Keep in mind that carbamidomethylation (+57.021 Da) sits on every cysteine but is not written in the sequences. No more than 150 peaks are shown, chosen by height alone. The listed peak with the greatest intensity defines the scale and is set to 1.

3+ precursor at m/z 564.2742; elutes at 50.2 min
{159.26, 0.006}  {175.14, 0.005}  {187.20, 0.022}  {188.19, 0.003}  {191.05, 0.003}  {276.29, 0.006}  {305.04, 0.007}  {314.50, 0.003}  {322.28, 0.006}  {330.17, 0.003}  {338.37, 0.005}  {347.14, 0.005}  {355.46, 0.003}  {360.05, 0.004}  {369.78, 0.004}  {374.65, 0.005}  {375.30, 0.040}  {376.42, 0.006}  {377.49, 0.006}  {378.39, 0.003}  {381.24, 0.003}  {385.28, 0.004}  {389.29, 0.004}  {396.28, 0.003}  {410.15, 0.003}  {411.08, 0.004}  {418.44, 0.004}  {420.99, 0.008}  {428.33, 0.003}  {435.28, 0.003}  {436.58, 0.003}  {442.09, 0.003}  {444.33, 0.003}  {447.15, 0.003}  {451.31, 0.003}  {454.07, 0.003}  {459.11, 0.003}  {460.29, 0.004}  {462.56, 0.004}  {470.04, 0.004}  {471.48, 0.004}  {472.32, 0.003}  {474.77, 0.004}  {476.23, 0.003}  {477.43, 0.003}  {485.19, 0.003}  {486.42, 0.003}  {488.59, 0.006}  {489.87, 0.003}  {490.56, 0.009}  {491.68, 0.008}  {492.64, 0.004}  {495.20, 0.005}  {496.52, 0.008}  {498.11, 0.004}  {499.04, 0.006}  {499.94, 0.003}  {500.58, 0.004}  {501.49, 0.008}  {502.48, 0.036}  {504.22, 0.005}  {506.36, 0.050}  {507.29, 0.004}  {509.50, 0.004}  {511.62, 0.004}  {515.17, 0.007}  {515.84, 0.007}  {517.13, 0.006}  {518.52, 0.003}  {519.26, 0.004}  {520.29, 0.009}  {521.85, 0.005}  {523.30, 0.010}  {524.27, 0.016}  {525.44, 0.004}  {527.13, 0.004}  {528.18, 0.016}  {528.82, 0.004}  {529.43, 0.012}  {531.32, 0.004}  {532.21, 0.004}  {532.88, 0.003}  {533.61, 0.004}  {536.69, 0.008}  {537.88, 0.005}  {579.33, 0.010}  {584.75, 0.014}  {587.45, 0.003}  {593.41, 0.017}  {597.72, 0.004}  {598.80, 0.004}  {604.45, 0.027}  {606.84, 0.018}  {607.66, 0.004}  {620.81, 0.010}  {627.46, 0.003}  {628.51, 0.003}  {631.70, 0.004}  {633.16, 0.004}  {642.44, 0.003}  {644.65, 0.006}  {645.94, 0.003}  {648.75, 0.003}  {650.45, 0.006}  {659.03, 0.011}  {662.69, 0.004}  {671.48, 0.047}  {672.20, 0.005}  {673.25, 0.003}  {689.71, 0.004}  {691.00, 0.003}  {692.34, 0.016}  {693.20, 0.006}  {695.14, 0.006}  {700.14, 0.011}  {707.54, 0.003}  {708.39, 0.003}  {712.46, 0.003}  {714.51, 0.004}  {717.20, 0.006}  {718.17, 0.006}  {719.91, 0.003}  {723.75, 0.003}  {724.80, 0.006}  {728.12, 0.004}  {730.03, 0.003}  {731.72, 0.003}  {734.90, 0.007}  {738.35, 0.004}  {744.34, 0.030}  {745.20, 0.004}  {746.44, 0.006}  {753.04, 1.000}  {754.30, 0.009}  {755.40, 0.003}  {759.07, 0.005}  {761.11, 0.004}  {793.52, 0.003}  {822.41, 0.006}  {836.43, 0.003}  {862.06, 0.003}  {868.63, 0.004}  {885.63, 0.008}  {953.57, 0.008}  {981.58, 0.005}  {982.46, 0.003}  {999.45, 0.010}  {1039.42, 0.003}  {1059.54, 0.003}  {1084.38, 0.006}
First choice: SVYEKMFNWMVTR
Estimated probability: 99%
Monoisotopic mass: 1689.8007 Da | Precursor error: +0.0 ppm | Share of listed intensity explained: 61% | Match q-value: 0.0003 | Precursor neutral mass: 1689.801 Da
Ions assigned: 187.20 is b2, 375.30 is y3, 376.42 is y3 iso1, 502.48 is y11^3+, 506.36 is y4, 507.29 is y4 iso1, 671.48 is y10^2+, 753.04 is y11^2+

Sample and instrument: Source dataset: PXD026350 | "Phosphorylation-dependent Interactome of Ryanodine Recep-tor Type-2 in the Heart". Sample source (organism): Mus musculus. The study maps proteins that bind the cardiac ryanodine receptor RyR2 in mouse ventricles and asks how phosphorylation at serine 2814 changes these interactions. Wild-type ventricular lysates were pulled down with anti-RyR2 antibody, IgG isotype control or beads only. Parallel anti-RyR2 pull-downs were done from wild-type, S2814A (non-phosphorylatable) and S2814D (phosphomimetic) knock-in mice. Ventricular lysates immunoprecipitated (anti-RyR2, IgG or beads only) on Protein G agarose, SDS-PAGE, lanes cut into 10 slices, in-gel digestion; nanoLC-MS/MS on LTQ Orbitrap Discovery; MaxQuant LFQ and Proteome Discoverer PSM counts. For digestion, trypsin was used. Instrument: LTQ Orbitrap Discovery, CID. Fragment masses are of low resolution, good to about 0.5 m/z.